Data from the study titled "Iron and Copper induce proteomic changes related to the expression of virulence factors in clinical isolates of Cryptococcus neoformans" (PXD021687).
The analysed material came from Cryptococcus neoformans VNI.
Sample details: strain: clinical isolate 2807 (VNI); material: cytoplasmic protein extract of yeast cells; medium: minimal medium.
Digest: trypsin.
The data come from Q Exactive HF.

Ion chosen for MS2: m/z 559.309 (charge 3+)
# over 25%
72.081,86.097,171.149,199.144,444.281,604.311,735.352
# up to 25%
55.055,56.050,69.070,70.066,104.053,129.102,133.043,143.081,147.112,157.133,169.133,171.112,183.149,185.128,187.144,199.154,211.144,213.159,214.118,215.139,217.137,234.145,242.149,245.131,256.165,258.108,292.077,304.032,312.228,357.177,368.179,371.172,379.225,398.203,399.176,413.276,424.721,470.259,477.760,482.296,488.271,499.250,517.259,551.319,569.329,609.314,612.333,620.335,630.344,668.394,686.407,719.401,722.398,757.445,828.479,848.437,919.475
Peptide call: VVITSSVAAIMC[Carbamidomethyl]PISK [99%]
Molecular formula: C73H130N18O22S2
Theoretical neutral mass: 1674.9049 Da
Share of listed intensity explained: 85%
Bond coverage: 11 of 15
Protein: D-lactaldehyde dehydrogenase (CNAG_02182, J9VN11)
Position in protein: 124-139
Taxon: Cryptococcus neoformans
Precursor neutral mass: 1674.905 Da
Annotation: L/I immonium at 86.097, V immonium at 72.081, a2 at 171.149, b2 at 199.144, y6 at 735.352, y4 at 444.281, y5 at 604.311, M immonium at 104.053, P immonium at 70.066, y2 at 234.145, internal-AI-CO at 157.133, internal-IM-CO at 217.137, b6-H2O at 569.329, y7 at 848.437, internal-MC[Carbamidomethyl] at 292.077, internal-IT at 215.139, y1 at 147.112, internal-PI-CO at 183.149, b7-H2O at 668.394, C(cam) immonium at 133.043, internal-AI at 185.128, b7 at 686.407, y6²⁺ at 368.179, b3 at 312.228, b8 at 757.445, y1-H2O at 129.102, y7²⁺ at 424.721, b4 at 413.276, internal-AA at 143.081, internal-IT-CO at 187.144, internal-AAI at 256.165, b9 at 828.479, internal-IM at 245.131, b5-H2O at 482.296, internal-PI at 211.144, internal-C[Carbamidomethyl]PI at 371.172, internal-VA at 171.112, internal-VAA at 242.149, y8 at 919.475, internal-VI at 213.159